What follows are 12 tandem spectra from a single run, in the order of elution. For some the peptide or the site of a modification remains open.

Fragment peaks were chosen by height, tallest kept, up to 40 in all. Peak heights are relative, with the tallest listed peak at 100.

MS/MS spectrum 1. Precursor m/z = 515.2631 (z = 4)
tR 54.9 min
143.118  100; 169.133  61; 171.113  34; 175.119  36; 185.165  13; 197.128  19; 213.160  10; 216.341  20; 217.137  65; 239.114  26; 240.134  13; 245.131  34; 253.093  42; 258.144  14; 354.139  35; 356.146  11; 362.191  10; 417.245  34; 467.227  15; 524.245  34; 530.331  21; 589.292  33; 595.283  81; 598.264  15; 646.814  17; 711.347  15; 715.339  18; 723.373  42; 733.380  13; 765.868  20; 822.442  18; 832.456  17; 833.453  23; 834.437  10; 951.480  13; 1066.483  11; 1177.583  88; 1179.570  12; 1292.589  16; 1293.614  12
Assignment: AVLMITHDPEEVKAYADR - 0.99
Mods: none; Explained intensity: 72%
Fragment assignments:
ion	m/z
a2+	143.118
y10+	1177.583
y5+	595.283
int LM-CO	217.137
int HD	253.093
y6+	723.373
y1+	175.119
int THD	354.139
int LM	245.131
y4+	524.245
b2+	171.113
y10++	589.292
int TH	239.114
y13++	765.868
y12++	715.339
y7+	822.442
y11++	646.814
y11+	1292.589
int ITHD	467.227
int VL-CO	185.165
y8+	951.480
int PEE	356.146
int VL	213.160
y6++	362.191

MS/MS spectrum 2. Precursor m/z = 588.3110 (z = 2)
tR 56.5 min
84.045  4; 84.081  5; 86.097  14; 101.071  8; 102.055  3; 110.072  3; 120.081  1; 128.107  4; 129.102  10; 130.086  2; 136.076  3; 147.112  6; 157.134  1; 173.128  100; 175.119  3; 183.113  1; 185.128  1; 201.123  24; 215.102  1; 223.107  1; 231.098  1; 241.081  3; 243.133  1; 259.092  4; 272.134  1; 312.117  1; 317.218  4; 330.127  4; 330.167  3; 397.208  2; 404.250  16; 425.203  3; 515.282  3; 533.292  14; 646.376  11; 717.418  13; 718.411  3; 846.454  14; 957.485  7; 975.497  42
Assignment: TVEEAIESGLK - 0.99
Mods: none; Explained intensity: 90%
Fragment assignments:
ion	m/z
a2+	173.128
y9+	975.497
b2+	201.123
y4+	404.250
y5+	533.292
imm L/I	86.097
y8+	846.454
y7+	717.418
y6+	646.376
y1-H2O+	129.102
y9-H2O+	957.485
y1+	147.112
imm K-NH3	84.081
y3+	317.218
imm E-H2O	84.045
int EEA	330.127
int EE	259.092
imm E	102.055
int EE-H2O	241.081
y5-H2O+	515.282
b3+	330.167
y1-NH3+	130.086
int EE-CO	231.098
int AI	185.128
int IE	243.133
int EEA-H2O	312.117
b2-H2O+	183.113
int AI-CO	157.134

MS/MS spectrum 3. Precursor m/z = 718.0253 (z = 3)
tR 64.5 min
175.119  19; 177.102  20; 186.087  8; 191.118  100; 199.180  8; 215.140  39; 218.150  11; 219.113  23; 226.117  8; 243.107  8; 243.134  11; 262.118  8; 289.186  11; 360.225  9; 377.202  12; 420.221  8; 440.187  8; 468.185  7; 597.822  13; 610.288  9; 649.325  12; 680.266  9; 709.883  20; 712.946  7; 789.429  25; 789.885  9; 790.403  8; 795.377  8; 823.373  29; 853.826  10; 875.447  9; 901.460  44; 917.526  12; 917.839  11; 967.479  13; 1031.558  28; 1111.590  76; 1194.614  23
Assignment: AFGGAGIDASGHPLPDDTLAAAK - 0.90
Mods: none; Explained intensity: 52%
Fragment assignments:
ion	m/z
a2+	191.118
y11+	1111.590
y9+	901.460
int TL	215.140
b2+	219.113
y21++	967.479
y2+	218.150
y3+	289.186
y4+	360.225
y16++	789.885
int GGA	186.087
int FGG	262.118
int GGAG	243.107

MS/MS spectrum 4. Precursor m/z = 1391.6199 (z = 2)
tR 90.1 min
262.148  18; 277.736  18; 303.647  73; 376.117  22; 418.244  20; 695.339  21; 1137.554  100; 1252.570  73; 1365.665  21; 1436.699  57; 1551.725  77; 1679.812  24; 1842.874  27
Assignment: MEDYTGQDYKDAIDNLTNNYGVSR - 0.90
Mods: none; Explained intensity: 83%
Fragment assignments:
ion	m/z
y10+	1137.554
y14+	1551.725
y11+	1252.570
y13+	1436.699
y16+	1842.874
y15+	1679.812
b3+	376.117
y6+	695.339
y12+	1365.665
y4+	418.244
y2+	262.148

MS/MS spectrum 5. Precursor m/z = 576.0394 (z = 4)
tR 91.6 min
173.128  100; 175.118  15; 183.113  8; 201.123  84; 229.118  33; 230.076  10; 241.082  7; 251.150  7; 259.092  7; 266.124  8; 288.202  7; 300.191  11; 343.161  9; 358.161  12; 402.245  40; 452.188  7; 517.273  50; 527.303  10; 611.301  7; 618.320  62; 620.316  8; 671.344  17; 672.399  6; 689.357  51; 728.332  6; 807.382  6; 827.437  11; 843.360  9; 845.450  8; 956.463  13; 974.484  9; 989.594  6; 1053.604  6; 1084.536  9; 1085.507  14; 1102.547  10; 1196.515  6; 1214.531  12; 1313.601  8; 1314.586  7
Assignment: SLVEELDYLHQEGVATDNLR - 0.99
Mods: none; Explained intensity: 84%
Fragment assignments:
ion	m/z
a2+	173.128
b2+	201.123
y5+	618.320
y6+	689.357
y4+	517.273
y3+	402.245
int VE	229.118
y6-H2O+	671.344
y1+	175.118
int VEE	358.161
b3+	300.191
y8-H2O+	827.437
y10+	1102.547
int DN	230.076
int DNL	343.161
y9+	974.484
y10-H2O+	1084.536
b2-H2O+	183.113
int HQ	266.124
y8+	845.450
y2+	288.202
int EE	259.092
int EE-H2O	241.082
y11-H2O++	611.301
int HQEG	452.188
int LH	251.150
y14-NH3++	807.382

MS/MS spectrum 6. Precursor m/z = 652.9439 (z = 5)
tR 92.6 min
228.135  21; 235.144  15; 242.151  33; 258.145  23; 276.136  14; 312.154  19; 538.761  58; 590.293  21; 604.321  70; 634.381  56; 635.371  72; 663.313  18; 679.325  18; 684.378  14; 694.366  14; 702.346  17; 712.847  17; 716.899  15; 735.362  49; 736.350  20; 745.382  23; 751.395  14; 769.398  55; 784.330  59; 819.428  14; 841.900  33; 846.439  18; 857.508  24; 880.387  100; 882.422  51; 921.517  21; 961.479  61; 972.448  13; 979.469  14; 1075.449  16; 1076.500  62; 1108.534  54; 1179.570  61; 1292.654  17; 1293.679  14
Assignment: GIAIKPSGNTVYAPVDGTVQIAFDTGHAYGIK - 0.60
Fragment assignments:
ion	m/z
y11+	1179.570
y9+	961.479
y10+	1108.534
b3+	242.151
int GTV	258.145
y11++	590.293
b10-H2O+	921.517
int PVD	312.154
y8+	846.439
y12+	1292.654
y13-NH3++	702.346
y14-H2O++	751.395

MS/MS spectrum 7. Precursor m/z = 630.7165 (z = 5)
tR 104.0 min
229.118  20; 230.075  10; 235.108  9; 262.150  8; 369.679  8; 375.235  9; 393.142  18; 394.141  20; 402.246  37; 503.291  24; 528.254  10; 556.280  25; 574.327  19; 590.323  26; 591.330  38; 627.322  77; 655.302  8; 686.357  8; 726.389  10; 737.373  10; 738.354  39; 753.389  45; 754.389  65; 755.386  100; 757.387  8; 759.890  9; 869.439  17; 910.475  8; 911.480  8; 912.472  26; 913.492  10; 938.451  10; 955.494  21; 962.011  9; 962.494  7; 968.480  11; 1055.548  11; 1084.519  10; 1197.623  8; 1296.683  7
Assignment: YKDFTENTDIVYGVHAVIESLQANTGHK - 0.90
Mods: none; Explained intensity: 46%
Fragment assignments:
ion	m/z
y7+	755.386
y6+	627.322
y7-NH3+	738.354
y17++	912.472
y5+	556.280
y9+	955.494
int DI	229.118
y10+	1084.519
y9-NH3+	938.451
y7-H2O+	737.373
y18++	962.011
y11+	1197.623
y7-NH3++	369.679
b5+	655.302
y12+	1296.683

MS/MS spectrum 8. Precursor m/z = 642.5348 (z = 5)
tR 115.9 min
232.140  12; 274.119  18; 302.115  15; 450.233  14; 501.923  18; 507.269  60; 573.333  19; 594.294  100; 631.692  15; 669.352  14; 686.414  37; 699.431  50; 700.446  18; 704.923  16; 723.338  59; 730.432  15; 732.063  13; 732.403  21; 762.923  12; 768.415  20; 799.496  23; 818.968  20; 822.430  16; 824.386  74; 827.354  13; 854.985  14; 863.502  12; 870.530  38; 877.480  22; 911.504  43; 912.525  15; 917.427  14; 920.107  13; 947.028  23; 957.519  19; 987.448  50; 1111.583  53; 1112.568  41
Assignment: VVIC(cam)GGGDSAVDWANALDKIAESVTLVHRR - 0.60
Fragment assignments:
ion	m/z
y16++	911.504
y17++	947.028
y19+++ 13C	732.403
y14++	818.968
y12++	704.923
y17+++	631.692
b9-H2O+	827.354
y19+++	732.063
y7-NH3+	863.502
Apparently also in the isolation window: GNPTLEVEVYTESGAFGR [z=3] - y2+ 232.140, y6+ 594.294, y7+ 723.338, y8+ 824.386, y9+ 987.448

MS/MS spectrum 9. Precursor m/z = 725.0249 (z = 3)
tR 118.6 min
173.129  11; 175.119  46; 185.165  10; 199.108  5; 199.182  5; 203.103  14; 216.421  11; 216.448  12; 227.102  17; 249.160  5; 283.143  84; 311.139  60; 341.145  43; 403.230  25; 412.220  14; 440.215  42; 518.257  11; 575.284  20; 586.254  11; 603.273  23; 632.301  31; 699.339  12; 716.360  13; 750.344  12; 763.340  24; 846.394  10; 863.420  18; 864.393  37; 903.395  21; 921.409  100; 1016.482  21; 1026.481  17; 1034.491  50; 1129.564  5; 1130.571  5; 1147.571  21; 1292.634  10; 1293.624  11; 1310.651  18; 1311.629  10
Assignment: FYIPENVYIIGTMNDIDR - 0.99
Mods: none; Explained intensity: 78%
Fragment assignments:
ion	m/z
y8+	921.409
a2+	283.143
b2+	311.139
y9+	1034.491
y1+	175.119
int PEN	341.145
int PENV	440.215
y7+	864.393
y5+	632.301
y3+	403.230
y6+	763.340
int PENVY	603.273
y9-H2O+	1016.482
y10+	1147.571
y8-H2O+	903.395
y11+	1310.651
int PE	227.102
int PENVYI	716.360
y11-NH3+	1293.624
y4+	518.257
y10-H2O+ 13C	1130.571
int PE-CO	199.108
y10-H2O+	1129.564

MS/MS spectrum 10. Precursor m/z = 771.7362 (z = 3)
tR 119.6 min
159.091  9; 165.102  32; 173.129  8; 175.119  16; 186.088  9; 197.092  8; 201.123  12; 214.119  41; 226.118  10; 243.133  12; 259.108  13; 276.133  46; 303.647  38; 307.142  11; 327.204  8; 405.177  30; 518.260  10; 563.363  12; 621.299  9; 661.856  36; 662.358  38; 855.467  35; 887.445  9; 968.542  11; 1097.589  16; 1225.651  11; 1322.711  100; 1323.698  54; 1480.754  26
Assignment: FQELMALGTPQEIYEFLKR - 0.99
Mods: none; Explained intensity: 63%
Fragment assignments:
ion	m/z
y10+	1322.711
b2+	276.133
y10++ 13C	662.358
y10++	661.856
y6+	855.467
b3+	405.177
y12+	1480.754
y1+	175.119
y8+	1097.589
b2-NH3+	259.108
int EL	243.133
y4+	563.363
y7+	968.542
y9+	1225.651
int PQ	226.118
b4+	518.260

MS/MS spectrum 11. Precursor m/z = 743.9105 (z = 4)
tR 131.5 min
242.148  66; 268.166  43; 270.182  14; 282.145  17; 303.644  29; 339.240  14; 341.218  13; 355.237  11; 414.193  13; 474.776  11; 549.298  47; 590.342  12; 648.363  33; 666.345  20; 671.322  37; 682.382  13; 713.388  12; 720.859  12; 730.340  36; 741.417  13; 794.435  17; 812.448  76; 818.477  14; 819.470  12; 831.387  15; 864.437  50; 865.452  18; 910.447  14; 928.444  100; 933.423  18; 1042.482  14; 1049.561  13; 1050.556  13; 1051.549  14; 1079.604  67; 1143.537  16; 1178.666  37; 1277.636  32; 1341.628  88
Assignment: VAGSIEIAAPLGVLAGIVPTTNPTSTTM(ox)FK - 0.90
Mods: oxidation on M28; Explained intensity: 70%
Fragment assignments:
ion	m/z
y8+	928.444
y12+	1341.628
b9+	812.448
b12+	1079.604
int LAG	242.148
y8-CH4SO+	864.437
int PLG	268.166
b13+	1178.666
y12++	671.322
y6+	730.340
y12-CH4SO+	1277.636
y6-CH4SO+	666.345
b9-H2O+	794.435
y10+	1143.537
y7+	831.387
y9+	1042.482
int LGV	270.182
b8+	741.417
int GVLA	341.218
y13++	720.859

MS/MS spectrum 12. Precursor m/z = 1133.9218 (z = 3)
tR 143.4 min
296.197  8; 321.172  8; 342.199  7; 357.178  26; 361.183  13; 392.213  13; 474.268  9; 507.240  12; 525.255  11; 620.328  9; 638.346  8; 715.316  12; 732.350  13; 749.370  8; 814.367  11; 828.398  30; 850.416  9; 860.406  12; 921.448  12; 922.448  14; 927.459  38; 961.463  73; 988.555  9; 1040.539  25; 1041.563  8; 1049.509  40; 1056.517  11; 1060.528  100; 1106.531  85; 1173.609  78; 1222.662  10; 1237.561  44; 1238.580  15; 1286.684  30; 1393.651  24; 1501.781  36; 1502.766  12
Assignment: AGLDISVSNQAISNLQDTANTLIVTQEELADR - 0.90
Mods: none; Explained intensity: 48%
Fragment assignments:
ion	m/z
y9+	1060.528
y10+	1173.609
y8+	961.463
y13+	1501.781
y11+	1286.684
b4+	357.178
y6+	732.350
y3+	361.183
y7+	860.406
y6-NH3+	715.316
b11+	1056.517
y4+	474.268
b7-H2O+	638.346
Apparently also in the isolation window: DLIEEDLVITVADKPVALAGVMGGAATEIDASSK [z=3] - b3+ 342.199, y4+ 392.213, y5+ 507.240, y6+ 620.328, y7+ 749.370, b7+ 828.398, y8+ 850.416, y9+ 921.448, y11+ 1049.509, y12+ 1106.531, y15+ 1393.651

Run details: Sample species: Streptococcus mutans serotype C. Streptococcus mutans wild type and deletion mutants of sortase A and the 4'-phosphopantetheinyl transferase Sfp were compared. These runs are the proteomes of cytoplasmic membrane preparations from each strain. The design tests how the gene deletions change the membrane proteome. Conditions of this sample: material: cytoplasmic membrane; medium: Terleckyj defined medium; genotype: srtA deletion. Digestion enzyme: trypsin. Data acquired on Q Exactive HF.